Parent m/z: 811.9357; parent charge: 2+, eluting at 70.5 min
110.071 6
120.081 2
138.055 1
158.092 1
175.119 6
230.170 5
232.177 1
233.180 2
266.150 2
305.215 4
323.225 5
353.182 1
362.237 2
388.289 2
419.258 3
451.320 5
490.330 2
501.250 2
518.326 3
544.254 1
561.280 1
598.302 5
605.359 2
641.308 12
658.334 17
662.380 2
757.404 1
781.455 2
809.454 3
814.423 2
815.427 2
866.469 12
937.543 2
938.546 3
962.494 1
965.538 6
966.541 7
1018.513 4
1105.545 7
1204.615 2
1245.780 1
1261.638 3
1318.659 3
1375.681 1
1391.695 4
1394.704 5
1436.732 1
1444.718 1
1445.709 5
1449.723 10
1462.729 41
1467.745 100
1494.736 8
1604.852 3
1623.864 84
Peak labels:
m/z 175.119: y1
m/z 561.280: y5
m/z 658.334: y6
m/z 757.404: y7
m/z 814.423: y8
m/z 1018.513: y10
m/z 1105.545: y11
m/z 1204.615: y12
m/z 1261.638: y13
m/z 362.237: b1
m/z 419.258: b2
m/z 518.326: b3
m/z 605.359: b4
m/z 662.380: b5
m/z 809.454: b6
m/z 866.469: b7
m/z 965.538: b8
m/z 158.092: y1-NH3
m/z 544.254: y5-NH3
m/z 641.308: y6-NH3
m/z 501.250: y10-NH3++
m/z 490.330: a3
m/z 781.455: a6
m/z 937.543: a8
m/z 266.150: int(PPA)
m/z 353.182: int(PPAS)
m/z 120.081: F immonium
m/z 305.215: cleaved tag
m/z 938.546: a8 M+1
m/z 966.541: b8 M+1
Proposed sequence: [TMTpro]-GGVSGFGVPPASMR (99%)
Monoisotopic mass: 1621.8571 Da
Mass error: -0.2 ppm
Bond coverage: 10 of 13
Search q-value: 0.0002
Residues whose order the peaks leave open: P10-M13

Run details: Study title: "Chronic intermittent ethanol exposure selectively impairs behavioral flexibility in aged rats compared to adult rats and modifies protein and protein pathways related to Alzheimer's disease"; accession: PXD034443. Taxon: Rattus norvegicus. Sample details: material: hippocampus; time: young adult (8 weeks old at start); tmt mix: ethanol gavage and water gavage rats; fraction: 9. Protein digestion was performed with trypsin. Acquisition instrument: Q Exactive HF.